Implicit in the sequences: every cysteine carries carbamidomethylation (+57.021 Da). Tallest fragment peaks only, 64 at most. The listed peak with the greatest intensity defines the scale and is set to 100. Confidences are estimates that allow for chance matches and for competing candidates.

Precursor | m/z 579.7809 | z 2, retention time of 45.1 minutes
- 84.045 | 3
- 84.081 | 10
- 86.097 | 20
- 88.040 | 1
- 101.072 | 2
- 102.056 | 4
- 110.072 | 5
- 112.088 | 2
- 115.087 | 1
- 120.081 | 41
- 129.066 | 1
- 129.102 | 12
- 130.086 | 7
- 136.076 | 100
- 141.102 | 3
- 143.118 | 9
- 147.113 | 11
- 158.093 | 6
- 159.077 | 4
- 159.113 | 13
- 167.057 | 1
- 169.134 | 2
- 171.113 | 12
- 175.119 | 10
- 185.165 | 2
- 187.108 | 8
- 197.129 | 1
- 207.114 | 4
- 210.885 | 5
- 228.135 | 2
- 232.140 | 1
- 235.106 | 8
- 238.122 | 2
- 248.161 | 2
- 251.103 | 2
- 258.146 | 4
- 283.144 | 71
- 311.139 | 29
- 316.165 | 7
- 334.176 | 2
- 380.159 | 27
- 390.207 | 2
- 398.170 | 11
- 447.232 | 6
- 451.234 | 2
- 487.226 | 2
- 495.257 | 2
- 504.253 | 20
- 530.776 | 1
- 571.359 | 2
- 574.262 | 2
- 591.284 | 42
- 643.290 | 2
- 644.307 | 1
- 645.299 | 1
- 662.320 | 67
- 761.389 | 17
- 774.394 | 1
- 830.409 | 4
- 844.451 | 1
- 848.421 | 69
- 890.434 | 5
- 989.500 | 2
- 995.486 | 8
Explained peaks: 112.088 Imm-R-NH3 | 120.081 Imm-F | 136.076 Imm-Y | 143.118 internal VA-CO | 158.093 y1-NH3 | 159.077 internal AS | 159.113 internal SV-CO | 171.113 internal VA | 175.119 y1 | 187.108 internal SV | 207.114 internal FS-CO | 232.140 y2 | 235.106 internal FS | 258.146 internal SVA | 283.144 a2 | 311.139 b2 | 316.165 y3-NH3 | 334.176 internal FSV | 380.159 b3-H2O | 390.207 y4 | 398.170 b3 | 447.232 y5 | 487.226 y6-NH3 | 504.253 y6 | 574.262 y7-NH3 | 591.284 y7 | 644.307 y8-H2O | 645.299 y8-NH3 | 662.320 y8 | 761.389 y9 | 830.409 y10-H2O | 848.421 y10 | 995.486 y11
Proposed sequence: YFSVASGGGTGR (confidence 99%)
Calculated monoisotopic mass: 1157.5465 Da
Precursor error: +0.6 ppm
Explained intensity: 84%
Residues the ladder does not order: G9-T10

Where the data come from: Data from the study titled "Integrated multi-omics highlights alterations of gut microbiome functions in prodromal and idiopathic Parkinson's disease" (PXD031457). Sample details: organism: human gut metagenome; material: feces. The digest was prepared with trypsin. What were the spectra measured on? Q Exactive HF.